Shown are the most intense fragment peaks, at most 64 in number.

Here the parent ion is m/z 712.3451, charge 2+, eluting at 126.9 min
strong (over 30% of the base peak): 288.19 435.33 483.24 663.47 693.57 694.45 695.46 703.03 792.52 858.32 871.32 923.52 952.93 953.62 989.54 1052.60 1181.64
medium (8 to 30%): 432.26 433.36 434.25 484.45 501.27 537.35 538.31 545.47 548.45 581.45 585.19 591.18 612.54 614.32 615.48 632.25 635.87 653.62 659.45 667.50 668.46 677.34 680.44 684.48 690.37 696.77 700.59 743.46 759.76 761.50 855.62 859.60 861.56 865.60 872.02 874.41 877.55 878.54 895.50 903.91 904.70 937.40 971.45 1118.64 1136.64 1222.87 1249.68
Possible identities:
1. EIEEMEDLFLR [0.99]
Mods: none
Chemical formula: C62H98N14O22S
Calculated mass: 1422.6701 Da
Mass error: +3.9 ppm
Intensity explained: 44%
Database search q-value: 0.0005
Taxon: Bacillus subtilis
Explained peaks: 288.19 -> y2; 435.33 -> y3; 483.24 -> b4-H2O; 501.27 -> b4; 548.45 -> y4; 614.32 -> b5-H2O; 632.25 -> b5; 663.47 -> y5; 743.46 -> b6-H2O; 761.50 -> b6; 792.52 -> y6; 923.52 -> y7; 971.45 -> b8-H2O; 989.54 -> b8; 1052.60 -> y8; 1118.64 -> b9-H2O; 1136.64 -> b9; 1181.64 -> y9; 1249.68 -> b10

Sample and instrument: Organism: Bacillus subtilis subsp. subtilis str. 168. Experimental condition: strain: 168 trp+; material: cells; extract: trypsin digest; method: LTQ Orbitrap Elite, CID. Proteolysis: trypsin. Fragment ions were generated by CID. Expect fragment mass errors of up to 0.5 m/z.